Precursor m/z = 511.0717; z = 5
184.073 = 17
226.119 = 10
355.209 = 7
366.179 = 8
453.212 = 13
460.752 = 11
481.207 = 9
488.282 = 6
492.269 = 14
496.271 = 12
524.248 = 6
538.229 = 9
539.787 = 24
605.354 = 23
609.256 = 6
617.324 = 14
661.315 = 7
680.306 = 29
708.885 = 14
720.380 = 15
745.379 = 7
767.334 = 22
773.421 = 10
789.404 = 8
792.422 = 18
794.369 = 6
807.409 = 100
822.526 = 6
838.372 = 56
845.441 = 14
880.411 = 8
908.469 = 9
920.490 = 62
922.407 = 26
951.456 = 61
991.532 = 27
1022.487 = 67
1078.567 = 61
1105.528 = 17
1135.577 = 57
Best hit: ALASAAGHLDDLPGALSALSDLHAHK
ID confidence: good
Runners-up: none close
PTMs: none | Precursor neutral mass: 2550.322 Da | Specificity: one end was not made by the enzyme | Order not shown by the fragments: A1-D11, P13-L16, A24-K26
Fragment matches: 807.409 = y7 | 1022.487 = b11 | 920.490 = y8 | 1078.567 = y10 | 1135.577 = b12 | 991.532 = y9 | 539.787 = y10^2+ | 605.354 = y5 | 720.380 = y6 | 492.269 = y4 | 708.885 = y14^2+ | 453.212 = internal SDLH | 496.271 = y9^2+ | 460.752 = y8^2+ | 226.119 = internal PGA | 481.207 = internal HLDD | 366.179 = internal HLD | 789.404 = y7-H2O | 355.209 = y3

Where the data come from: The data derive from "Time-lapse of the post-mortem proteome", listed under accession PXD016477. The analysed material came from Mus musculus. The protease here was trypsin. Acquisition instrument: Q Exactive.